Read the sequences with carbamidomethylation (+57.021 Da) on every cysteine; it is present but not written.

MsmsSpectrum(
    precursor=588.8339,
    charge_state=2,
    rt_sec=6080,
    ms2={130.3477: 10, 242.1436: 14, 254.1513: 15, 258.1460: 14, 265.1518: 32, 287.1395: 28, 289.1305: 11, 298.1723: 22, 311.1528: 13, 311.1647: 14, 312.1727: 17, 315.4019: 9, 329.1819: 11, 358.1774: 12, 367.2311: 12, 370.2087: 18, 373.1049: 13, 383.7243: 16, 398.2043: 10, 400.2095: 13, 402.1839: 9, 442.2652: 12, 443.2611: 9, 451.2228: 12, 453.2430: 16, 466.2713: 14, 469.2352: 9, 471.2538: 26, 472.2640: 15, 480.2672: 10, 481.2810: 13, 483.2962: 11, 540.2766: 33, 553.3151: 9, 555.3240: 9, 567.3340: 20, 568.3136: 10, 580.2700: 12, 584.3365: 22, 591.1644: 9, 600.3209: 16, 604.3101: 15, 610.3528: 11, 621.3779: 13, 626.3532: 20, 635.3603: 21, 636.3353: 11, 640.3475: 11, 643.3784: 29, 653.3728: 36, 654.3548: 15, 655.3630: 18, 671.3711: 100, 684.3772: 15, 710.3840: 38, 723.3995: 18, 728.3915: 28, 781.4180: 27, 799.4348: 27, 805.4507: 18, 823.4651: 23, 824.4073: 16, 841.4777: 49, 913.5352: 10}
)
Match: TQGIALSLGAFV (98%)
PTMs: none; Molecular formula: C54H89N13O16; Theoretical neutral mass: 1175.6550 Da; Backbone bonds with an ion: 6 of 11; Protein: Coatomer subunit beta (sec26, Q9UUF7); Precursor neutral mass: 1175.653 Da; Stretches of unproven order: T1-G3, I4-A5, L8-G9, F11-V12
Annotated peaks: 258.1460 = int SLG, 265.1518 = y2+, 287.1395 = b3+, 329.1819 = int SLGA, 370.2087 = int QGIA, 443.2611 = a5+, 453.2430 = b5-H2O+, 471.2538 = b5+, 584.3365 = b6+, 643.3784 = a7+, 653.3728 = b7-H2O+, 654.3548 = b7-NH3+, 671.3711 = b7+, 823.4651 = b9-H2O+, 841.4777 = b9+

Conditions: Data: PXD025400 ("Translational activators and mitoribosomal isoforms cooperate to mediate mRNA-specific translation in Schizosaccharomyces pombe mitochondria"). Taxonomy: Schizosaccharomyces pombe 927. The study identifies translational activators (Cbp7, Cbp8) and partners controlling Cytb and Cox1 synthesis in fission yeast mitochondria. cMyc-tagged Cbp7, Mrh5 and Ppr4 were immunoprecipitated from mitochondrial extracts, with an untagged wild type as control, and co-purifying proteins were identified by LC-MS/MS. Conditions of this sample: material: mitochondria; extract: anti-cMyc immunoprecipitate. The digesting enzyme was trypsin. The data come from timsTOF Pro.